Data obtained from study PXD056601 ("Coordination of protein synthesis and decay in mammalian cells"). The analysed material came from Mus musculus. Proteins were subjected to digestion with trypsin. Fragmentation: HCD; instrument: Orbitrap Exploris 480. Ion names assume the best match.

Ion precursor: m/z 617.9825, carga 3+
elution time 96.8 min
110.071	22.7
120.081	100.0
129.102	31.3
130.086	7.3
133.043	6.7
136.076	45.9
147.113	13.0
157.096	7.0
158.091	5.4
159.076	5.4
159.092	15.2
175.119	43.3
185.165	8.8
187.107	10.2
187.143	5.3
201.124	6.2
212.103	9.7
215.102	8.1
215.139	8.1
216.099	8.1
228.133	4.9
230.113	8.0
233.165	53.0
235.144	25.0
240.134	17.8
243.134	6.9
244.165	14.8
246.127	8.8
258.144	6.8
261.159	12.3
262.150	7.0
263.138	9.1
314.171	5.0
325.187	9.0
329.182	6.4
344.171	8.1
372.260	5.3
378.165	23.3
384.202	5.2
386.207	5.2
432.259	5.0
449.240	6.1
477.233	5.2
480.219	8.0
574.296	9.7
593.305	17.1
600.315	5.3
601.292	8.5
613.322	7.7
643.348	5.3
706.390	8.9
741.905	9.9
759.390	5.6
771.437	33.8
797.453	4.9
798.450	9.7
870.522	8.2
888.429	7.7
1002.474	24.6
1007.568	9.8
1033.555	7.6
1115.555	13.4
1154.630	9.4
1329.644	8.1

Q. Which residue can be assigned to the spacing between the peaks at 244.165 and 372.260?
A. A difference of 128.095 is observed; it matches lysine (K), residue mass 128.095.

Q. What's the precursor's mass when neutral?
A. The calculation (m/z − 1.00728) × 3 returns 1850.926 Da.

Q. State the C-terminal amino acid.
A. It is lysine (K).

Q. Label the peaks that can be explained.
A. {"Imm-F": 120.081, "y1-H2O": 129.102, "y1-NH3": 130.086, "Imm-Y": 136.076, "y1": 147.113, "a2": 233.165, "y2": 244.165, "b2": 261.159, "internal-VDV": 314.171, "y3": 372.260, "internal-YVD": 378.165, "internal-YVDV": 477.233, "y5-NH3": 613.322, "y6": 759.390, "y7": 888.429, "y8": 1002.474, "y9": 1115.555, "y11": 1329.644}

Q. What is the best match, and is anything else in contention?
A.
* FIYVDVLNEEEEKPK (prob. 0.99)

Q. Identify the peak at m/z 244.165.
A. Peak m/z 244.165 -> y2: the last 2 residues (PK), charge 1+.

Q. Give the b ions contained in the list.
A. b2.

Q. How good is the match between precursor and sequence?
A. The m/z calculates to 617.9840, so the error is -2.4 ppm.

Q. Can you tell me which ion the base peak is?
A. m/z 120.081 is identified as Imm-F, representing the immonium ion of phenylalanine.